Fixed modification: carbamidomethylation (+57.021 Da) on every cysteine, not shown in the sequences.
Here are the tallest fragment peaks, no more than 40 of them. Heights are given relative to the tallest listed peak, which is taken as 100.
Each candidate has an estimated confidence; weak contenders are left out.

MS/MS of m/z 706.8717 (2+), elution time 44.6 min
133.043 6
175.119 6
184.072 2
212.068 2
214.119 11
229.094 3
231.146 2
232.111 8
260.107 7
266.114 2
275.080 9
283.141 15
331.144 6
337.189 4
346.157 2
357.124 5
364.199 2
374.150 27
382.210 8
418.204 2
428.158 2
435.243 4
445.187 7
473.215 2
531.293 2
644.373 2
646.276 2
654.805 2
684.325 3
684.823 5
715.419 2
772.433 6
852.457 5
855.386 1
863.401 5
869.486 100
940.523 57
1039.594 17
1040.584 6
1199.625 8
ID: VNCVAPGAILNER
Estimated confidence: 99%
Modified residues: only the fixed ones | Monoisotopic mass: 1411.7242 Da | Error: +3.3 ppm | Intensity explained: 82% | Backbone bonds with an ion: 10 of 12 | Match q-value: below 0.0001 | Protein: Glucose 1-dehydrogenase, hypothetical (BruAb1_2014, Q57AL8) | Measured neutral mass: 1411.729 Da
Annotated peaks:
y1+ +R 175.119
y3+ +NE 418.204
y4+ +L 531.293
y5+ +I 644.373
y6+ +A 715.419
y7+ +G 772.433
y8+ +P 869.486
y8++ 435.243
y9+ +A 940.523
y10+ +V 1039.594
y11+ +C 1199.625
b2+ +VN 214.119
b3+ +C 374.150
b4+ +V 473.215
y8-NH3+ 852.457
b3-NH3+ 357.124
a3+ 346.157
internal CV-CO 232.111
internal CV 260.107
internal NC 275.080
internal CVA 331.144
internal NCVA 445.187
Imm-C(cam) 133.043

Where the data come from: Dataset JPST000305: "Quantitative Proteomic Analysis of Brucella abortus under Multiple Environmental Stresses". The sample comes from Brucella abortus. Cells were washed, sonicated in lysis buffer, then proteins were reduced, alkylated and trypsin-digested in solution. Nano-LC C18, 195 min gradient, Q Exactive HF, data-dependent top-15 HCD, label-free quantification with Proteome Discoverer/SEQUEST. Sample conditions: strain: 104-M; material: cells. Digested with trypsin.